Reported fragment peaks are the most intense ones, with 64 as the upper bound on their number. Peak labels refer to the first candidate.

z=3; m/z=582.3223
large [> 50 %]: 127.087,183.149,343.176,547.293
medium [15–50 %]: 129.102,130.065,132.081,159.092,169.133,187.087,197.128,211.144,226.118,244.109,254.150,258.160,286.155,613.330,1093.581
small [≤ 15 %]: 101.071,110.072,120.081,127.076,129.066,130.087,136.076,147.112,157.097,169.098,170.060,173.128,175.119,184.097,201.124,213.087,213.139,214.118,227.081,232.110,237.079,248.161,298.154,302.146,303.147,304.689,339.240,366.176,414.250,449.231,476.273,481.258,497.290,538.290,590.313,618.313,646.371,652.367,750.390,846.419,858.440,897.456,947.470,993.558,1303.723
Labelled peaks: y1 (147.112), y2 (248.161), y3 (476.273), y4 (613.330), y5 (750.390), y6 (897.456), y6^2+ (449.231), y8 (1093.581), y8^2+ (547.293), y10 (1303.723), y10^2+ (652.367), b2 (286.155), b3 (343.176), y1-H2O (129.102), y1-NH3 (130.087), y8-H2O^2+ (538.290), a2 (258.160), internal GVP (254.150), internal PVFH (481.258), internal PVFHH (618.313), H immonium (110.072), F immonium (120.081), W immonium (159.092)
Possible peptides:
1) VWGVPIPVFHHK(succ)TK, probability 0.99
Modifications: succinylation on K12
Molecular formula: C85H125N21O19
Mass error: -0.6 ppm
Bond coverage: 10 of 13
Protein: Isoleucine--tRNA ligase, mitochondrial (Iars2, Q8BIJ6)
Position in protein: 527-540
Species: Mus musculus
Neutral mass: 1743.945 Da
Residues whose order the peaks leave open: V1-W2, P5-I6, P7-V8

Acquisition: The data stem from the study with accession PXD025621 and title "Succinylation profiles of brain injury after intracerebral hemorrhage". Species of origin: Mus musculus. The peptides come from proteins digested with trypsin. Spectra from Q Exactive HF, fragmentation method HCD.